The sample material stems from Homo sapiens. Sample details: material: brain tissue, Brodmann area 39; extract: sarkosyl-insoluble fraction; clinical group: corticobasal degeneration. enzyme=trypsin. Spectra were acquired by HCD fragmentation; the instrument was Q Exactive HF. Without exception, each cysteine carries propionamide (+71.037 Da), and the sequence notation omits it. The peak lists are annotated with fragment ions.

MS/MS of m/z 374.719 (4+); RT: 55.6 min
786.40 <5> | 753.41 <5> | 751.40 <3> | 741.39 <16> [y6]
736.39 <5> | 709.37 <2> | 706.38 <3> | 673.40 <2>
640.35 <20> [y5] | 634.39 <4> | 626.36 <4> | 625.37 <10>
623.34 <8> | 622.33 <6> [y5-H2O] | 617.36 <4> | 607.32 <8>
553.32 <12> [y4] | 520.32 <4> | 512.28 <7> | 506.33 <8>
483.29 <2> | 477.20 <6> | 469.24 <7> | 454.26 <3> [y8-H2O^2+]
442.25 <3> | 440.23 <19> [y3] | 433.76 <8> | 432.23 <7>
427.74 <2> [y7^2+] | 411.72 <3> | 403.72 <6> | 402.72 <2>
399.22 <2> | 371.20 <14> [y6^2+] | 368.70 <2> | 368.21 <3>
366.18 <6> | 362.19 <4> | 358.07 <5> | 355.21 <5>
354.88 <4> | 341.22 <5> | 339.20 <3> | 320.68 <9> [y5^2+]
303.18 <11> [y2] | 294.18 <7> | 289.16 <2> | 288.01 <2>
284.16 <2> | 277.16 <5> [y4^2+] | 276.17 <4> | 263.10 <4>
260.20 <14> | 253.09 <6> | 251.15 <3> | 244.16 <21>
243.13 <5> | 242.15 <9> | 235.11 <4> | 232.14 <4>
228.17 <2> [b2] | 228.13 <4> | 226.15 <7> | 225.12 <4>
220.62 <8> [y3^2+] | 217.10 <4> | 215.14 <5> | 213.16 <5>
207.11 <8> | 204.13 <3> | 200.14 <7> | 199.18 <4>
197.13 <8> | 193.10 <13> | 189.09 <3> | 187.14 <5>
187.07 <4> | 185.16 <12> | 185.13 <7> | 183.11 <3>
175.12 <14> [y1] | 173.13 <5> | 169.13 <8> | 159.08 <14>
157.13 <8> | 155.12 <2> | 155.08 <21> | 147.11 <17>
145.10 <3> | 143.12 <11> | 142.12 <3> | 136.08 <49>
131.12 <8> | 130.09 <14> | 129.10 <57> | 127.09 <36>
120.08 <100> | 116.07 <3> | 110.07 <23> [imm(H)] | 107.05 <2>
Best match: VKIETALTSLHQR
Conf.: secure, 99%
Also possible: nothing close
Calculated monoisotopic mass: 1494.8518 Da
Cleavages seen: 8 of 12
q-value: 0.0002
Source protein: Neuronal pentraxin-1 (NPTX1, Q15818)
Protein positions: 199-211
Taxon: Homo sapiens
Observed mass: 1494.847 Da
Order not shown by the fragments: V1-K2, I3-A6